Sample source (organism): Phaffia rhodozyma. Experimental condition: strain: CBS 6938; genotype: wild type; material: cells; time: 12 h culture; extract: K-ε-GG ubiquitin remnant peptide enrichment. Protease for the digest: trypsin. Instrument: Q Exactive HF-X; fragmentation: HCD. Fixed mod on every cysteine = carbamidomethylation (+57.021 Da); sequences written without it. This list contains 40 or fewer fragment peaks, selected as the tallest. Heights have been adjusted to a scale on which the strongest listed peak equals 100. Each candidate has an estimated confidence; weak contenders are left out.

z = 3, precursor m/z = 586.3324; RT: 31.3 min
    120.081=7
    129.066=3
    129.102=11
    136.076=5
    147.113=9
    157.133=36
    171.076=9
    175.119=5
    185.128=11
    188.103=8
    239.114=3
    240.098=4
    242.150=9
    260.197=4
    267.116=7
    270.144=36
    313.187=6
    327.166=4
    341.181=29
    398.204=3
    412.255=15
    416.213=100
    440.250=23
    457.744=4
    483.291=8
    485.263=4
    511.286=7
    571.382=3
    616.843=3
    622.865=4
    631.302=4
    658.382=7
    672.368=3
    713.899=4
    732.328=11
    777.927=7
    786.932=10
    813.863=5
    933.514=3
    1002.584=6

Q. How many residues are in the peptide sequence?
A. A total of 15 residues.

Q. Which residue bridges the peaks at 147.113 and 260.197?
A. The observed gap, 113.084, agrees with the residue mass of leucine or isoleucine (L/I), 113.084.

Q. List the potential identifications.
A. AIEQAK(gg)TSDKPTLIK, 90% / AIEQAKTSDK(gg)PTLIK, 5%
Localization is not certain.

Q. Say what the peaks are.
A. 129.102 (y1-H2O); 147.113 (y1); 157.133 (a2); 185.128 (b2); 260.197 (y2); 341.181 (int DKP); 571.382 (y5); 622.865 (y10++); 658.382 (y11++); 713.899 (y12-NH3++); 777.927 (y13-H2O++); 786.932 (y13++); 1002.584 (y9)